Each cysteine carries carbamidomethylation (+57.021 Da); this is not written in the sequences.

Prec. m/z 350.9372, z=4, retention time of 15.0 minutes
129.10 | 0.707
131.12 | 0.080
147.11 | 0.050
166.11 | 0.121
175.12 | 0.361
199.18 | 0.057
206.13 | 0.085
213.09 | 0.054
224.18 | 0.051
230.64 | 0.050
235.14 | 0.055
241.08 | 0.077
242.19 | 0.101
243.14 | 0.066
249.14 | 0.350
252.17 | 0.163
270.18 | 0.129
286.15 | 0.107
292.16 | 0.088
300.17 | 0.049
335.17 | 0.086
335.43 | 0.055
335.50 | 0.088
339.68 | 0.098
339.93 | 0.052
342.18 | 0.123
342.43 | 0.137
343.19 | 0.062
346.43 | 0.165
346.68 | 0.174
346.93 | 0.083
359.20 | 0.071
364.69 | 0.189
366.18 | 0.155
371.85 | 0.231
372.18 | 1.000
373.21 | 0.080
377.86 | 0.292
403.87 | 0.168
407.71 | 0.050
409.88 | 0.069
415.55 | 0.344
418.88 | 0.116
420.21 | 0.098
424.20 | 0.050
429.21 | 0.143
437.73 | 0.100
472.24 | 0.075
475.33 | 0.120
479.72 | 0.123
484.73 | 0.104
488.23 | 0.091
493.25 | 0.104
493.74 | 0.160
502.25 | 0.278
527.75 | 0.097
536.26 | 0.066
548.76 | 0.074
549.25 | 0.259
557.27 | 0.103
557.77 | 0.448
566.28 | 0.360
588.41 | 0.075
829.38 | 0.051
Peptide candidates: {"(carb)-LLQEEEERRR": 0.99}
Elemental formula: C56H97N21O21; Mass error: +2.1 ppm; Bond coverage: 8 of 9; Protein match: Differentially expressed in FDCP 6 homolog (DEF6, Q9H4E7); Protein positions: 377-386; Protein's organism: Homo sapiens; Observed mass: 1399.720 Da
Peak labels: [(175.12, "y1"), (166.11, "y2++"), (206.13, "y4+++"), (373.21, "y5++"), (249.14, "y5+++"), (437.73, "y6++"), (292.16, "y6+++"), (502.25, "y7++"), (335.17, "y7+++"), (566.28, "y8++"), (377.86, "y8+++"), (415.55, "y9+++"), (270.18, "b2"), (300.17, "y4-NH3++"), (364.69, "y5-NH3++"), (429.21, "y6-NH3++"), (493.25, "y7-H2O++"), (493.74, "y7-NH3++"), (557.27, "y8-H2O++"), (557.77, "y8-NH3++"), (252.17, "b2-H2O"), (129.10, "a1"), (242.19, "a2"), (346.43, "prec-H2O++++"), (346.68, "prec-NH3++++"), (286.15, "ER internal"), (335.50, "y7+++ 13C"), (346.93, "prec-NH3++++ 13C")]

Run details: Origin (species): Homo sapiens. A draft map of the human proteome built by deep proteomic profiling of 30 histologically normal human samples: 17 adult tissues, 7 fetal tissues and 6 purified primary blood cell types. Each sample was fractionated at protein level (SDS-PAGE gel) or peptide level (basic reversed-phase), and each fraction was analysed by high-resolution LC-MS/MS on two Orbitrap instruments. Conditions of this sample: clinical group: histologically normal; time: adult; material: natural killer cells; extract: basic reversed-phase peptide fractionation; method: basic reversed-phase fractionation, LTQ Orbitrap Elite; fraction: 05. The digestion used trypsin. Fragment ions were generated by HCD.